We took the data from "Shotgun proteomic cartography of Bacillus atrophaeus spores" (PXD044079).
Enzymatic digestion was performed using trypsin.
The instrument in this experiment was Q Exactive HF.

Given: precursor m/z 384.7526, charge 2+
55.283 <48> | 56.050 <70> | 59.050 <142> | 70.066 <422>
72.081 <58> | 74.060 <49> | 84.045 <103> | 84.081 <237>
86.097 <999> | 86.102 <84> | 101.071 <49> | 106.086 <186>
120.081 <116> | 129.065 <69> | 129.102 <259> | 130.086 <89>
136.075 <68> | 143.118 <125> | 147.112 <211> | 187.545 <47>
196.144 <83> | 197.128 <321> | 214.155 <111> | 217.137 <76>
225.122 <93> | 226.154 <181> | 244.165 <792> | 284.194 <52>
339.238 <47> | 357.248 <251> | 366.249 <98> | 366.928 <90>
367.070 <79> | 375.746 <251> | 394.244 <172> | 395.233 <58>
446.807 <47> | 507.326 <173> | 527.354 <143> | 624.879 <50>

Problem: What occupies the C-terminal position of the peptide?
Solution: Lysine, K.

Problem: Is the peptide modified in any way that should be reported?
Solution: Negative.

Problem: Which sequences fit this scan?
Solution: QLGLLPK [99%]

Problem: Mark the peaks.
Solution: immonium L/I = 86.097 | y_2 = 244.165 | immonium P = 70.066 | y_1-H2O = 129.102 | precursor-H2O^2 = 375.746 | y_3 = 357.248 | immonium K-NH3 = 84.081 | y_1 = 147.112 | y_2-H2O = 226.154 | b_5-H2O = 507.326 | b_4-H2O = 394.244 | y_5 = 527.354 | a_2 = 214.155 | immonium Q-NH3 = 84.045 | b_2-NH3 = 225.122 | y_1-NH3 = 130.086 | b_4-NH3 = 395.233 | int LGL = 284.194 | a_1 = 101.071 | y_3-H2O = 339.238

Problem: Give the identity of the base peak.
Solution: The peak at m/z 86.097 is assigned to immonium L/I, which represents the immonium ion of leucine or isoleucine.

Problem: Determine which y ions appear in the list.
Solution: y1, y2, y3 and y5.

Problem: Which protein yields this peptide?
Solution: Nucleoside permease (BATR1942_17745, A0ABM5M315), residues 156 to 162.